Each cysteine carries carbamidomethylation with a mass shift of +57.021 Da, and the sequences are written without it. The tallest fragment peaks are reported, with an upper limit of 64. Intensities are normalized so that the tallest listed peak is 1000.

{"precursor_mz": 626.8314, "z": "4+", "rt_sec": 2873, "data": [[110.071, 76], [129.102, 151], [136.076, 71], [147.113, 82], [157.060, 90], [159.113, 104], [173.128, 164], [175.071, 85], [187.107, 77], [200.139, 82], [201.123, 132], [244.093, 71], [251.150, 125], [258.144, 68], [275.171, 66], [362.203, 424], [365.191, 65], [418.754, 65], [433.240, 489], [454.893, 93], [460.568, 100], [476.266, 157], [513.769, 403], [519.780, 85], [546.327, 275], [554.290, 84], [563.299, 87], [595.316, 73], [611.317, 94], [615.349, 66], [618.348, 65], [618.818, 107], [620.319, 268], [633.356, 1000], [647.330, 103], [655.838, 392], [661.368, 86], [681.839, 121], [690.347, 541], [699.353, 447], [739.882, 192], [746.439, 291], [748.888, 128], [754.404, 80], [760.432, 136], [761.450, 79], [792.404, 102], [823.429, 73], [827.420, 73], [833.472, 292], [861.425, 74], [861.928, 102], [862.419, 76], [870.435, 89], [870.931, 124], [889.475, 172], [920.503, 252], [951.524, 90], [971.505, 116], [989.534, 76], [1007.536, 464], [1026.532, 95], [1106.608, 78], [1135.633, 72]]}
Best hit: KLHLGSSLDSSNASVSSSLSLASQK via the M+1 peak
Chance of being right: 0.90
PTMs: none; Theoretical neutral mass: 2502.2926 Da; Observed mass: 2503.296 Da (M+1 peak); Stretches of unproven order: K1-L8
Interpreted peaks:
- y1, 147.113
- y2, 275.171
- y3, 362.203
- y4, 433.240
- y5, 546.327
- y6, 633.356
- y7, 746.439
- y8, 833.472
- y9, 920.503
- y10, 1007.536
- y11, 1106.608
- b8(2+), 418.754
- b9, 951.524
- b9(2+), 476.266
- b10(2+), 519.780
- b11(2+), 563.299
- b12(2+), 620.319
- b13(2+), 655.838
- b14(2+), 699.353
- b15(2+), 748.888
- b16(2+), 792.404
- y1-H2O, 129.102
- y2-NH3, 258.144
- y6-H2O, 615.349
- y10-H2O, 989.534
- b11-H2O(2+), 554.290
- b12-H2O(2+), 611.317
- b13-NH3(2+), 647.330
- b14-H2O(2+), 690.347
- b15-H2O(2+), 739.882
- b18-H2O(2+), 870.435
- b18-NH3(2+), 870.931
- internal SS-H2O, 157.060
- internal SV-CO, 159.113
- internal SL-CO, 173.128
- internal SS, 175.071
- internal SV, 187.107
- internal SL, 201.123
- internal LH, 251.150
- H immonium, 110.071

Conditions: Species sampled: Homo sapiens. The sample was digested using trypsin. Precursor fragmentation: HCD.